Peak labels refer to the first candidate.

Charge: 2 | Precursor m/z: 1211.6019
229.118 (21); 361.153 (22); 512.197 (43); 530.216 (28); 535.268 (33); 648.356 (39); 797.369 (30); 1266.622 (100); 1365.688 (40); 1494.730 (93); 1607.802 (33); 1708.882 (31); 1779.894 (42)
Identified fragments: 535.268 = y5+, 648.356 = y6+, 1266.622 = y12+, 1365.688 = y13+, 1494.730 = y14+, 1607.802 = y15+, 1708.882 = y16+, 1779.894 = y17+, 530.216 = b5+, 512.197 = b5-H2O+, 797.369 = b8-H2O+, 229.118 = internal-DL
Candidate: EGDDLLATLEVSMTDAILGTETK
Conf.: high
Modified residues: none; Elemental formula: C102H172N24O41S; Monoisotopic mass: 2421.1833 Da; Error: +2.5 ppm; Bond coverage: 9 of 22; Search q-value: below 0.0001

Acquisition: Sample source (organism): Microbacterium sp. Experimental condition: strain: HG3. Protease for the digest: trypsin. MS/MS acquired on Q Exactive HF.